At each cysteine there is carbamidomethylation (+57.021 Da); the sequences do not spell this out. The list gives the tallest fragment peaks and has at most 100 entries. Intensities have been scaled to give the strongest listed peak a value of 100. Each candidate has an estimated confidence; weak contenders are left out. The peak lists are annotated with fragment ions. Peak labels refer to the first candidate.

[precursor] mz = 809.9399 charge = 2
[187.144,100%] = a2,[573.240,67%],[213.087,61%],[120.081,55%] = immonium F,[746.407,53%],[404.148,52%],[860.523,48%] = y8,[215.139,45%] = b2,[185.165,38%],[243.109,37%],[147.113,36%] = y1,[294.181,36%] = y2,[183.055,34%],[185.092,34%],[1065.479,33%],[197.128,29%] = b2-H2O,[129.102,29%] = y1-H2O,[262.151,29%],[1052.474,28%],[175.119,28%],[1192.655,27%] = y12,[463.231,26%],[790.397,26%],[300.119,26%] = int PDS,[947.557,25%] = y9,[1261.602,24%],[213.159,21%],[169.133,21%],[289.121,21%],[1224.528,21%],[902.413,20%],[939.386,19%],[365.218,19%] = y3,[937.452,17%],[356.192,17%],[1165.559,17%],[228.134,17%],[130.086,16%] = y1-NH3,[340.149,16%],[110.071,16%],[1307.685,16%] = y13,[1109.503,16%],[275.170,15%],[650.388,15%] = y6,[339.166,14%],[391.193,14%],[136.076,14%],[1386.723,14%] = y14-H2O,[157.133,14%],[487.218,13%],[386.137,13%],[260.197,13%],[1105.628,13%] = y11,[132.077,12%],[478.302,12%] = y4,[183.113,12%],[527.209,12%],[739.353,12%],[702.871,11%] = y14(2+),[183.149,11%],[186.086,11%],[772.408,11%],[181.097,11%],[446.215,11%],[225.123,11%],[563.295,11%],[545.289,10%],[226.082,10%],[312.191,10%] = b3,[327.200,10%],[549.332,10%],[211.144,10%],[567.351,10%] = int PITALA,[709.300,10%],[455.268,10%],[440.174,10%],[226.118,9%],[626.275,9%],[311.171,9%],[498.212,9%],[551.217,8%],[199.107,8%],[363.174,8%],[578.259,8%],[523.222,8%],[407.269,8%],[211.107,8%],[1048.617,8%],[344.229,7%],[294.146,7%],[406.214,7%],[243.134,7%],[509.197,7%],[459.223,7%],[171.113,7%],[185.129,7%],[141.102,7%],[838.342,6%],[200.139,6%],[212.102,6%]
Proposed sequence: TLPDSGTSPITALAFK (confidence 0.99)
Calculated monoisotopic mass: 1617.8614 Da | Mass error: +2.4 ppm | Bonds covered: 11 of 15 | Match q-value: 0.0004 | Precursor neutral mass: 1617.865 Da

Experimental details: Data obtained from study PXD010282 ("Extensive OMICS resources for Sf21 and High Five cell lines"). Species listed for the study: Spodoptera frugiperda and Trichoplusia ni. Sample details: strain: Sf21; material: cells; extract: tryptic peptides, high pH reversed-phase prefractionated; method: MaxQuant Andromeda peak list, HCD FTMS. The protease here was trypsin. The software merged each recognised isotope cluster into one peak at charge 1.